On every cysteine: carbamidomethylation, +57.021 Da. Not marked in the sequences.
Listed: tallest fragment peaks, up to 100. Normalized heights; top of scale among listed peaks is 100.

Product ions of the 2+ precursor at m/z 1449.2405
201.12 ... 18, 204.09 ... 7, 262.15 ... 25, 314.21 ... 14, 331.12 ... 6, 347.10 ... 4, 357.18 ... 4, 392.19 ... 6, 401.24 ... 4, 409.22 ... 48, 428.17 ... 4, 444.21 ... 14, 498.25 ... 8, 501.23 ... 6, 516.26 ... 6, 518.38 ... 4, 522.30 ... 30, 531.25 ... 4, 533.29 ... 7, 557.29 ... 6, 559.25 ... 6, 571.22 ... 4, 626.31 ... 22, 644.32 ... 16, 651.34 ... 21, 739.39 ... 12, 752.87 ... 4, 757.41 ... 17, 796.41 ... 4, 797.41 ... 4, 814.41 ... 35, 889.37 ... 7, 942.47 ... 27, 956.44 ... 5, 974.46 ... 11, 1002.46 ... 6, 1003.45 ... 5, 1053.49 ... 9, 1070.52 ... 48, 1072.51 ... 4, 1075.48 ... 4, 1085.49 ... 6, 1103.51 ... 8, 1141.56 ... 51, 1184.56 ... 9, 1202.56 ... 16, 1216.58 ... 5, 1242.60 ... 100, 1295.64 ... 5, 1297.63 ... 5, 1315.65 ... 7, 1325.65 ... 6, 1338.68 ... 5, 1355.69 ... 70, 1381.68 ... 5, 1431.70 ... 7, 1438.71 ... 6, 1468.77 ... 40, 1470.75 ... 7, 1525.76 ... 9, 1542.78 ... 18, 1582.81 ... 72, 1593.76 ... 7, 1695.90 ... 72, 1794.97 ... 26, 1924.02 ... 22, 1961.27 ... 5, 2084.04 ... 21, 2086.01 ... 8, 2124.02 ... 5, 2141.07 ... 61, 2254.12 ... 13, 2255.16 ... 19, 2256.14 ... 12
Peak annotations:
ion	m/z
y2	262.15
y3	409.22
y4	522.30
y5	651.34
y7	942.47
y8	1070.52
y9	1141.56
y10	1242.60
y11	1355.69
y12	1468.77
y13	1582.81
y14	1695.90
y15	1794.97
y16	1924.02
y18	2141.07
y19	2254.12
b2	201.12
b3	314.21
b4	401.24
b5	516.26
b6	644.32
b7	757.41
b9	974.46
b10	1103.51
b11	1202.56
b12	1315.65
b14	1542.78
b19	2084.04
y3-NH3	392.19
y8-NH3	1053.49
y11-NH3	1338.68
y18-NH3	2124.02
b5-H2O	498.25
b6-H2O	626.31
b7-H2O	739.39
b8-H2O	796.41
b8-NH3	797.41
b9-H2O	956.44
b10-H2O	1085.49
b11-H2O	1184.56
b12-H2O	1297.63
b14-NH3	1525.76
internal SDQ	331.12
internal GCE	347.10
internal DQL	357.18
internal LSDQ	444.21
Best candidate: SLLSDQLGCEVLNLLTAQQYEIFSR
Chance of being right: 99%
Lower-ranked matches: nothing close
Chemical formula: C127H205N33O42S; Calculated mass: 2896.4641 Da; Mass error: +0.8 ppm; Explained intensity: 83%; Bonds covered: 21 of 24; Observed mass: 2896.466 Da; Residues whose order the peaks leave open: S1-L2, G8-C9, S24-R25

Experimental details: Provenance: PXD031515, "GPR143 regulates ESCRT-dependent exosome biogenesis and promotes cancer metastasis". Organism(s): Homo sapiens. Instrument: Q Exactive.